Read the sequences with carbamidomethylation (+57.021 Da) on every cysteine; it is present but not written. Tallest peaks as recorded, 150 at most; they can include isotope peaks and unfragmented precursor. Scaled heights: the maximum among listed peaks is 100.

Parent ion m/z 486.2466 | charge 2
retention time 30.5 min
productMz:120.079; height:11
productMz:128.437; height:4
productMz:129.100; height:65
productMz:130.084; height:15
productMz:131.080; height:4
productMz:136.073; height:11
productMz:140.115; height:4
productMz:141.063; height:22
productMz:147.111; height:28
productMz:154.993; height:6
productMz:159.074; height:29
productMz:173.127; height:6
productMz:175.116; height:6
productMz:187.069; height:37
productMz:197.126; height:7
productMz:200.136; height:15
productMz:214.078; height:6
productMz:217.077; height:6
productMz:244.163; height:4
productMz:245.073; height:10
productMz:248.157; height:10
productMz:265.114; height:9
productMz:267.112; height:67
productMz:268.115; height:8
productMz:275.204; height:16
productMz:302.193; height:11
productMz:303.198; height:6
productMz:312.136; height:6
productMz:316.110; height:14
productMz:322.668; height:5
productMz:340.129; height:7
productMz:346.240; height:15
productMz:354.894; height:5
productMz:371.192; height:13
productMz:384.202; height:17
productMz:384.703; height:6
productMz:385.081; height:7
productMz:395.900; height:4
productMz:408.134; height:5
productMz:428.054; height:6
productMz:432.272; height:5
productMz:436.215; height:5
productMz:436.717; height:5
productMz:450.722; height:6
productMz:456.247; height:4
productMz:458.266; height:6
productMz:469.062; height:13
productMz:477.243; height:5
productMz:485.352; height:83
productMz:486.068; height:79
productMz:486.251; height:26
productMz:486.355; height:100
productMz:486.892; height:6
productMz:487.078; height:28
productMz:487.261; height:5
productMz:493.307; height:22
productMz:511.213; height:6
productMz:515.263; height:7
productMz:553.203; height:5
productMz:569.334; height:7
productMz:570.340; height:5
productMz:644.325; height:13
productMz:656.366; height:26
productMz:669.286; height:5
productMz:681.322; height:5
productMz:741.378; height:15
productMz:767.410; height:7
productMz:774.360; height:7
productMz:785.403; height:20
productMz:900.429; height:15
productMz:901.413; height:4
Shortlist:
  ADEYFAKK [0.99]
PTMs: none | Elemental formula: C45H66N10O14 | Precursor error: +2.7 ppm | Share of listed intensity explained: 34% | Backbone bonds with an ion: 7 of 7 | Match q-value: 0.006 | Precursor neutral mass: 970.479 Da | Order not fixed by the main ion series: none
Marked peaks: 129.10 = y1-H2O | 187.07 = b2 | 159.07 = a2 | 147.11 = y1 | 656.37 = y5 | 493.31 = y4 | 785.40 = y6 | 384.20 = y6-H2O++ | 275.20 = y2 | 130.08 = y1-NH3 | 900.43 = y7 | 346.24 = y3 | 316.11 = b3 | 120.08 = imm F | 136.07 = imm Y | 450.72 = y7++ | 384.70 = y6-H2O++ 13C | 511.21 = int(EYFA) | 408.13 = int(DEY)

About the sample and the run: Recorded for this sample: organism: Nicotiana benthamiana. The proteins underwent trypsin digestion. The measurements used Orbitrap Exploris 480 as the mass spectrometer and HCD for fragmentation.